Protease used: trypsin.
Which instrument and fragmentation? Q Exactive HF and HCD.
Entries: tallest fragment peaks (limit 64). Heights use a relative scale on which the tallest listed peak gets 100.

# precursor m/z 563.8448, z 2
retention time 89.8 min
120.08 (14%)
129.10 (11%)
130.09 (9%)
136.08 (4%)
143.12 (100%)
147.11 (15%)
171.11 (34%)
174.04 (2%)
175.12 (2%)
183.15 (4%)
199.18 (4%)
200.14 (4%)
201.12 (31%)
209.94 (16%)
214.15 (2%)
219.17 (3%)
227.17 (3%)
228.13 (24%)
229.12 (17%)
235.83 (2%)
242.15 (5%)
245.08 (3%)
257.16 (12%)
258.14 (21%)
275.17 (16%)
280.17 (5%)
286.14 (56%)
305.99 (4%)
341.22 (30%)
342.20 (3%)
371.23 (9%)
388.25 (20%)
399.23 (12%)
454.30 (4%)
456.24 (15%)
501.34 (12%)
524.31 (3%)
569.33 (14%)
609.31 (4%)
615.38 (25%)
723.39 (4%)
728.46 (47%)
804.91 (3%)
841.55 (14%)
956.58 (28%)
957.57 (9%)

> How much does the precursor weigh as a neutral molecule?
In daltons, 1125.675, from (m/z − 1.00728) × 2.

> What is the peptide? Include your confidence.
GLDILNIIQK 0.99

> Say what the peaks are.
147.11 (y_1); 275.17 (y_2); 388.25 (y_3); 501.34 (y_4); 615.38 (y_5); 728.46 (y_6); 841.55 (y_7); 956.58 (y_8); 171.11 (b_2); 286.14 (b_3); 399.23 (b_4); 129.10 (y_1-H2O); 130.09 (y_1-NH3); 257.16 (y_2-H2O); 371.23 (y_3-NH3); 143.12 (a_2); 258.14 (a_3); 199.18 (int. IL-CO); 200.14 (int. LN-CO); 201.12 (int. LD-CO); 214.15 (int. IQ-CO); 227.17 (int. IL); 228.13 (int. LN); 229.12 (int. LD); 242.15 (int. IQ); 341.22 (int. ILN); 342.20 (int. LDI); 454.30 (int. ILNI); 456.24 (int. DILN)

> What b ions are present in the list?
b2, b3 and b4.

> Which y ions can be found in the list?
y1, y2, y3, y4, y5, y6, y7 and y8.

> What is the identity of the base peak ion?
m/z 143.12 corresponds to a_2, i.e. the first 2 residues (GL), charge 1+, minus CO.